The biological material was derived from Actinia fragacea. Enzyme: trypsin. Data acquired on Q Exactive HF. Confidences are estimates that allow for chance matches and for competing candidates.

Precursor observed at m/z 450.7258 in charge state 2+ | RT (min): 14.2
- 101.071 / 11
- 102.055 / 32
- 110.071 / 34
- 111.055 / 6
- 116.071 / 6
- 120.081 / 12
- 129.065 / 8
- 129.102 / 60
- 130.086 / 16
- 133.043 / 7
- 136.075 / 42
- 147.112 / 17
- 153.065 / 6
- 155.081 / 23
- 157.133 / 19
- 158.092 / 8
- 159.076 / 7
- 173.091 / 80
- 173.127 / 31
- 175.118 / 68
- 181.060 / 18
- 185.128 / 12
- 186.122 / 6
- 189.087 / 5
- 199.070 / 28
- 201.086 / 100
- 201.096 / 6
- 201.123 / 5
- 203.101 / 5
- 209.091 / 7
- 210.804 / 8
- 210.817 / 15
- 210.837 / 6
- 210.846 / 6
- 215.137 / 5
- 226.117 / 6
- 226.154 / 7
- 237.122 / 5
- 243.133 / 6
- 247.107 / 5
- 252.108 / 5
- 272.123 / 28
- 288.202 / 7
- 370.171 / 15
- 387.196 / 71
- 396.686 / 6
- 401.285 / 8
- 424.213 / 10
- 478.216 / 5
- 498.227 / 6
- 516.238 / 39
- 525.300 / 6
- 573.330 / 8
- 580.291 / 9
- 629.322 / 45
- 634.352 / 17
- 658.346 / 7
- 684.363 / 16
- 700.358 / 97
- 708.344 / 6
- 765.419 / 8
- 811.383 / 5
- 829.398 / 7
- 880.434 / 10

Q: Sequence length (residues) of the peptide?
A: It has 8 residues.

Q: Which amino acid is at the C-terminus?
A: R = arginine.

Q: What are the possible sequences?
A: AEALEPDR 0.99

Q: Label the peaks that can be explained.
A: E immonium = 102.055, internal-AL-CO = 157.133, y(1)-NH3 = 158.092, a(2) = 173.091, y(1) = 175.118, internal-AL = 185.128, b(2) = 201.086, internal-LE-CO = 215.137, internal-LE = 243.133, b(3) = 272.123, y(3)-NH3 = 370.171, y(3) = 387.196, y(4)-H2O = 498.227, y(4) = 516.238, y(5) = 629.322, y(6) = 700.358, y(7)-H2O = 811.383, y(7) = 829.398

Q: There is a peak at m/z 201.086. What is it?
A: Identity of m/z 201.086: b(2) - the first 2 residues (AE), charge 1+.

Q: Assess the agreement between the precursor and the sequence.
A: The calculated m/z is 450.7247, so the error is +2.4 ppm.